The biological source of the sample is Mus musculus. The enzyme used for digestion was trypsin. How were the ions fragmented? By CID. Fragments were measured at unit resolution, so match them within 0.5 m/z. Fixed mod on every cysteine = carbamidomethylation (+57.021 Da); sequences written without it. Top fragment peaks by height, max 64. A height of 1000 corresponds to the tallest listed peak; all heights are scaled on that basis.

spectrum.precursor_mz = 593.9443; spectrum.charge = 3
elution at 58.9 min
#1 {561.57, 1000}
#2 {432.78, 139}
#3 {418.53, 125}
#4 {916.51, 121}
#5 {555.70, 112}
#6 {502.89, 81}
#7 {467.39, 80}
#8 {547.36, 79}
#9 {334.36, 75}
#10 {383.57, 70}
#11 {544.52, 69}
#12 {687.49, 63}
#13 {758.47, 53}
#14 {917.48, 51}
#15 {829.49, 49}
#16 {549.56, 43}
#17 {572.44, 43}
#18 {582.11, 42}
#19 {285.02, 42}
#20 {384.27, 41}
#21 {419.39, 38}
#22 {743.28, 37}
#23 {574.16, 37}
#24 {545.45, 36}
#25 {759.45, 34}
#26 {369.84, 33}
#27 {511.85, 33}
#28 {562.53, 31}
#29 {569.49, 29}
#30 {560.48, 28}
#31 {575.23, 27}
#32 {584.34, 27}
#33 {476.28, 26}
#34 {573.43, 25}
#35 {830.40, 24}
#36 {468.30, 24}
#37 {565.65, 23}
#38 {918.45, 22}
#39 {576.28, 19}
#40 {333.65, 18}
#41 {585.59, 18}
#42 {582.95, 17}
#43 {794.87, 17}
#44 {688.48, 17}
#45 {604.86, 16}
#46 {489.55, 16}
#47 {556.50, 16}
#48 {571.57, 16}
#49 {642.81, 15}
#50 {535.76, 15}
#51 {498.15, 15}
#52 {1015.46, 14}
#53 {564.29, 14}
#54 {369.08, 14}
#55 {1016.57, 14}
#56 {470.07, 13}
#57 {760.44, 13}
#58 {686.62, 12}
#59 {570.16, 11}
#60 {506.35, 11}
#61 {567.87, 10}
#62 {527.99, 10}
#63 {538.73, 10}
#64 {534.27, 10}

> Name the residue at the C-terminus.
Arginine (R).

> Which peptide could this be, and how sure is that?
  GRRES(ph)VVSAADYFSR (0.99)

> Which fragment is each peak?
572.44 = y4, 687.49 = y5 +D, 758.47 = y6 +A, 829.49 = y7 +A, 916.51 = y8 +S, 432.78 = b7²⁺, 476.28 = b8²⁺ +S, 511.85 = b9²⁺ +A, 547.36 = b10²⁺ +A, 334.36 = b6-H3PO4²⁺, 502.89 = b9-H2O²⁺, 555.70 = b11-H3PO4²⁺, 561.57 = prec-H3PO4³⁺, 688.48 = y5+i, 759.45 = y6+i, 830.40 = y7+i, 917.48 = y8+i

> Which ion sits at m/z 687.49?
m/z 687.49 is identified as y5, representing the last 5 residues (DYFSR), charge 1+.

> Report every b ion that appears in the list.
b7, b8, b9 and b10.

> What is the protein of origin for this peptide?
Leucine-rich repeat flightless-interacting protein 2 (Lrrfip2, A0A668KLE1), residues 257 to 271.